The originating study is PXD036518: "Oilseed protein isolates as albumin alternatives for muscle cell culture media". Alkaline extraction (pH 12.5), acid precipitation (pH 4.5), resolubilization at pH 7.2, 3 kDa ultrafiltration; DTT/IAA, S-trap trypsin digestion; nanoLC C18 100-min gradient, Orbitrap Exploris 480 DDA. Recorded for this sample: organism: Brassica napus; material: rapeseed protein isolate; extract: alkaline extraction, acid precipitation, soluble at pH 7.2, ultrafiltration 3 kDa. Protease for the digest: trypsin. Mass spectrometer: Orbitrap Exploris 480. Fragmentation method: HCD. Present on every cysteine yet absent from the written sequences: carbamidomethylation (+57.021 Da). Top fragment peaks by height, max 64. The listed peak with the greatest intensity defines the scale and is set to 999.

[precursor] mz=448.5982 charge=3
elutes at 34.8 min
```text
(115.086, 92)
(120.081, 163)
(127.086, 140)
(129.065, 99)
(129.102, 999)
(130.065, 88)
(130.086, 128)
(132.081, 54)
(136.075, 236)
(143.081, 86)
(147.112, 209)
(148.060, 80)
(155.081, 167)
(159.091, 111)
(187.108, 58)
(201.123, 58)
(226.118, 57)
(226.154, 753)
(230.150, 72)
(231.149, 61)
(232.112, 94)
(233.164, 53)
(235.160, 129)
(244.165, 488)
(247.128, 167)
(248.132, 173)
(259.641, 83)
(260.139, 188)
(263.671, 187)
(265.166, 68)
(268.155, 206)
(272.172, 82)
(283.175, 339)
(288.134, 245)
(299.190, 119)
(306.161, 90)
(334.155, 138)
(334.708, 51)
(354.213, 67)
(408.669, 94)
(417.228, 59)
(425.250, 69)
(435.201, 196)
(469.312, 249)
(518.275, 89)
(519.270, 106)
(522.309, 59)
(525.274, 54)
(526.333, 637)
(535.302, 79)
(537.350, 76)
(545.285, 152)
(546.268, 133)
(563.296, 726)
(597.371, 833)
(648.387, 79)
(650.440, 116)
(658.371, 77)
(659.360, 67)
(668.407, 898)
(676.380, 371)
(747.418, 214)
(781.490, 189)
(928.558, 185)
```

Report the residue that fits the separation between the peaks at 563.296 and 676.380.
The peaks are 113.084 apart, matching leucine or isoleucine (L/I) with residue mass 113.084.

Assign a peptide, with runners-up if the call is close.
KTWFIAAGPKPK
Reliability: high
Other contenders: -

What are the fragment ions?
y1 +K at 147.112, y2 +P at 244.165, y4 +PK at 469.312, y4²⁺ at 235.160, y5 +G at 526.333, y5²⁺ at 263.671, y6 +A at 597.371, y6²⁺ at 299.190, y7 +A at 668.407, y7²⁺ at 334.708, y8 +I at 781.490, y9 +F at 928.558, b2 +KT at 230.150, b4 +WF at 563.296, b5 +I at 676.380, b6 +A at 747.418, y1-H2O at 129.102, y1-NH3 at 130.086, y2-H2O at 226.154, b4-H2O at 545.285, b4-NH3 at 546.268, b5-H2O at 658.371, b5-NH3 at 659.360, a4 at 535.302, a5 at 648.387, int. AA-CO at 115.086, int. GP-CO at 127.086, int. AG at 129.065, int. AA at 143.081, int. GP at 155.081, int. AGP at 226.118, int. TW-CO at 260.139, int. GPK at 283.175, int. TW at 288.134, int. WF-CO at 306.161, int. WF at 334.155, int. AGPK at 354.213, int. TWF at 435.201, int. WFIA at 518.275, immonium F at 120.081, immonium W at 159.091

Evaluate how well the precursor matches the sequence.
Calculation gives m/z 448.5993, hence an error of -2.5 ppm.

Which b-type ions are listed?
b2, b4, b5 and b6.

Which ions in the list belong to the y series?
y1, y2, y4, y5, y6, y7, y8 and y9.

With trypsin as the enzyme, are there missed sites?
Yes: after K1 (1 in all).